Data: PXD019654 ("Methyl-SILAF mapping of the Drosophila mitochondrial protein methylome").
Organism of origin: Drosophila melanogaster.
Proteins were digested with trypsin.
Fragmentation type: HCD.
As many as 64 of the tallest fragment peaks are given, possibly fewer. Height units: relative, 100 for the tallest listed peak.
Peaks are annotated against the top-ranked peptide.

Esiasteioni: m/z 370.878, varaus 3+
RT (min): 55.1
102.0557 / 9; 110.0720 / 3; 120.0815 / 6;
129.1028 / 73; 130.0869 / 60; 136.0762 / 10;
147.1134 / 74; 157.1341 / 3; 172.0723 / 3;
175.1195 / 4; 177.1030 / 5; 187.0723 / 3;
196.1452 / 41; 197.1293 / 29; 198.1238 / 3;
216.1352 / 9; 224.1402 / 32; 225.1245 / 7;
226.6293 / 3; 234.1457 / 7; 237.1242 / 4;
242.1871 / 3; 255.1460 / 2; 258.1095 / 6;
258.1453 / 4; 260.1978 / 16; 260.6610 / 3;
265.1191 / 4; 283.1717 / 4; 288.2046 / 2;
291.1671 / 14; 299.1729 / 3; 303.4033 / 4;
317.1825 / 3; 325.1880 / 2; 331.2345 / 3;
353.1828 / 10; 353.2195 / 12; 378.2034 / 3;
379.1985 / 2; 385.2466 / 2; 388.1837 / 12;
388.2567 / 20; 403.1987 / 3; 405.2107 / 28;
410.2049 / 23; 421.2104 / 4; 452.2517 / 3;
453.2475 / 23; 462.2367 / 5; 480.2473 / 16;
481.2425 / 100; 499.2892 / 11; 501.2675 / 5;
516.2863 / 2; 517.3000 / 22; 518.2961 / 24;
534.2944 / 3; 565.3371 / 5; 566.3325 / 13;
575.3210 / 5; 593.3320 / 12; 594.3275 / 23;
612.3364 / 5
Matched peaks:
147.1134	y1
129.1028	y1-H2O
130.0869	y1-NH3
405.2107	y4
518.2961	y5
480.2473	b4
291.1671	y3
388.1837	y4-NH3
593.3320	b5
136.0762	immonium Y
216.1352	b2
234.1457	y2
462.2367	b4-H2O
575.3210	b5-H2O
565.3371	a5
501.2675	y5-NH3
378.2034	int(TYI)
198.1238	b2-H2O
452.2517	a4
317.1825	b3
299.1729	b3-H2O
Match: SKTYILNGSK, 0.99
Mods: none
Elemental formula: C49H83N13O16
Theoretical neutral mass: 1109.6081 Da
Protein match: glutaryl-CoA dehydrogenase (ETF) (152078_at, Q9VMC6)
Location: 182-191
Organism: Drosophila melanogaster
Order not fixed by the main ion series: S1-K2